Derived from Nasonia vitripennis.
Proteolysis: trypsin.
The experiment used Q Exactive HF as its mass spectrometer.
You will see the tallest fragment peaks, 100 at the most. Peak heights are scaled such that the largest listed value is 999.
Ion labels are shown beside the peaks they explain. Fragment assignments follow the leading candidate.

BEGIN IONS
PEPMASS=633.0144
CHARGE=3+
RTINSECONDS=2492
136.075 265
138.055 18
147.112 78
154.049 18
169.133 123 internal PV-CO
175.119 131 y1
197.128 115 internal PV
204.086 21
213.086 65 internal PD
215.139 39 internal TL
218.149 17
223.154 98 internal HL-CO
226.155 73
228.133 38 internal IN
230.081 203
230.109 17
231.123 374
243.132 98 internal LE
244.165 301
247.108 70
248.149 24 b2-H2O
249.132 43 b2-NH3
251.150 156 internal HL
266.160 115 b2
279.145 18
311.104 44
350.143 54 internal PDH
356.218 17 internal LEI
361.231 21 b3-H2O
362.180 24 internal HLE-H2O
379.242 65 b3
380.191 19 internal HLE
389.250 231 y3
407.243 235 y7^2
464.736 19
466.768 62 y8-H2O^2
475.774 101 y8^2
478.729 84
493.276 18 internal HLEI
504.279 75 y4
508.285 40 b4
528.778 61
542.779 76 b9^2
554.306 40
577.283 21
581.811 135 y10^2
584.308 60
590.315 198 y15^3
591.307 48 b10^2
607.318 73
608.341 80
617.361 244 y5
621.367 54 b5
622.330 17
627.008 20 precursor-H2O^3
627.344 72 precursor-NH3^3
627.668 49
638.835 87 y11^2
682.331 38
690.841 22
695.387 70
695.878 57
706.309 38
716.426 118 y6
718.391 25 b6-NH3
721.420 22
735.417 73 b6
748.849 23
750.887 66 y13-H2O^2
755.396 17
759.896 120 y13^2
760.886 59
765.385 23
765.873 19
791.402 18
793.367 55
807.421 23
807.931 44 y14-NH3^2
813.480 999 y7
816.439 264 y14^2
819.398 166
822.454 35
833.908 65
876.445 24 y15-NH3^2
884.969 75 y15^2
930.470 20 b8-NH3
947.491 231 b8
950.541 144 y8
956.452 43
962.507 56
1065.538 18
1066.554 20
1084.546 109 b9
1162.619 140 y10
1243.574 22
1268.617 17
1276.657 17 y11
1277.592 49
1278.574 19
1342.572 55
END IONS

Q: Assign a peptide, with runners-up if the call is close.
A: KHLEINPDHPVIDTLR [firm, 99%]